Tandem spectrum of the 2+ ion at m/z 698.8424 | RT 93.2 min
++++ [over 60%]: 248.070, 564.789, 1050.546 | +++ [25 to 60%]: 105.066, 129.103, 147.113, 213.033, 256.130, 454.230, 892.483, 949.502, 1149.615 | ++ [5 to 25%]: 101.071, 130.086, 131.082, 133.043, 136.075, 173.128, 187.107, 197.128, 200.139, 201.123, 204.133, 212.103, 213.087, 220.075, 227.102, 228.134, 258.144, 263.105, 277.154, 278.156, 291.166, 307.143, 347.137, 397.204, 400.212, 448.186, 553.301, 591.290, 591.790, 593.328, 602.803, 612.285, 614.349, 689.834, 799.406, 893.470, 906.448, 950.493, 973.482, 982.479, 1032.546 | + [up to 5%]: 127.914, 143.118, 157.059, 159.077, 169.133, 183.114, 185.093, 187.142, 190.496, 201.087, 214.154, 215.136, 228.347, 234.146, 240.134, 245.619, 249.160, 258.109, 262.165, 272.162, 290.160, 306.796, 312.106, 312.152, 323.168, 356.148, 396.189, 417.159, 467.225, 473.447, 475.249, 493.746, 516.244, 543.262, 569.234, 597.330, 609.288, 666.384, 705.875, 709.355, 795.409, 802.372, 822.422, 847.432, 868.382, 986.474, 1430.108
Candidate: SC[Carbamidomethyl]VTGPEIVYSGK (very strong, 99%)
Mods: carbamidomethylation on C2; Share of listed intensity explained: 57%; Cleavages seen: 10 of 12; Source protein: Nuclear pore complex protein Nup155 (NUP155, O75694); Position in protein: 650-662; Precursor neutral mass: 1395.670 Da
Annotated peaks: 129.103 -> y1-H2O, 130.086 -> y1-NH3, 131.082 -> int TG-CO, 133.043 -> immonium C(cam), 136.075 -> immonium Y, 147.113 -> y1, 159.077 -> int TG, 173.128 -> int VT-CO, 183.114 -> int VT-H2O, 187.107 -> y2-NH3, 201.123 -> int VT, 204.133 -> y2, 220.075 -> a2, 227.102 -> int PE, 240.134 -> int VTG-H2O, 248.070 -> b2, 256.130 -> int TGP, 258.144 -> int VTG, 291.166 -> y3, 347.137 -> b3, 448.186 -> b4, 454.230 -> y4, 475.249 -> y9²⁺, 553.301 -> y5, 666.384 -> y6, 689.834 -> parent-H2O²⁺, 892.483 -> y8, 949.502 -> y9, 1032.546 -> y10-H2O, 1050.546 -> y10, 1149.615 -> y11

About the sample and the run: The material is from Homo sapiens. Conditions of this sample: material: colorectal tissue, microdissected cells (FFPE); clinical group: normal mucosa. Fragmentation by HCD.